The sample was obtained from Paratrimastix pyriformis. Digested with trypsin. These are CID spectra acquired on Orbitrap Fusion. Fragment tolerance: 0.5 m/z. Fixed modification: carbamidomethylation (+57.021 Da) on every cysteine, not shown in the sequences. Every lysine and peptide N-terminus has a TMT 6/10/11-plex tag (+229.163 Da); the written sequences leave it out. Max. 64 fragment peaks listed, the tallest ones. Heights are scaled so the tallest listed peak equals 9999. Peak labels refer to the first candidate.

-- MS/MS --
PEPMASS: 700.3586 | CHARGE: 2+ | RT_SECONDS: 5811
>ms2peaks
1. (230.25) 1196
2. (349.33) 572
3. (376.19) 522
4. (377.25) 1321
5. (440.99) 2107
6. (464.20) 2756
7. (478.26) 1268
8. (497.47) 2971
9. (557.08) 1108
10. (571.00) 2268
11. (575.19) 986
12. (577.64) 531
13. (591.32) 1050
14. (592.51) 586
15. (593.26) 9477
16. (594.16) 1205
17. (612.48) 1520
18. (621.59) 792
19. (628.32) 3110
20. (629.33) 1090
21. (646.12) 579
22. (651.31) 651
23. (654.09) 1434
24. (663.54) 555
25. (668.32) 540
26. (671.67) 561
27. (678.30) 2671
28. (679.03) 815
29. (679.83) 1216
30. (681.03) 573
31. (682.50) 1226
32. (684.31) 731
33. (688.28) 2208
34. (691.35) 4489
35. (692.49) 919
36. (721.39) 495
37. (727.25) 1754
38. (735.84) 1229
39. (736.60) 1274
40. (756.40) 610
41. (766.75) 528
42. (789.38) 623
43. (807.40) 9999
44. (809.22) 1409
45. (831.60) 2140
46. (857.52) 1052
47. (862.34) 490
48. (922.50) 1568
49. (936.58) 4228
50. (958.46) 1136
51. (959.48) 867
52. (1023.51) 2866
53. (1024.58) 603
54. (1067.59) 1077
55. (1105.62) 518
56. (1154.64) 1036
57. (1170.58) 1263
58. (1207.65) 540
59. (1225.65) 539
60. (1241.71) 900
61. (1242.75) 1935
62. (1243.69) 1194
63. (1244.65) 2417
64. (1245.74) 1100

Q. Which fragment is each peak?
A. {"b5": 807.40, "y5": 593.26, "precursor-H2O^2": 691.35, "b6": 936.58, "y9": 1023.51, "y4": 464.20, "y8": 922.50, "y7": 809.22, "b1": 377.25, "b2": 478.26, "y5 iso1": 594.16, "b7": 1067.59, "b3": 591.32, "b8": 1154.64, "b5-H2O": 789.38, "y9 iso1": 1024.58, "a1": 349.33, "b9-H2O": 1207.65, "b9": 1225.65}

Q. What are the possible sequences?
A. FTLTDEMSAR - 99%

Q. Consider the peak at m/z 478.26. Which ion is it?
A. That peak, m/z 478.26, is b2: the first 2 residues (FT), charge 1+.

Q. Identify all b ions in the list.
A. b1, b2, b3, b5, b6, b7, b8 and b9.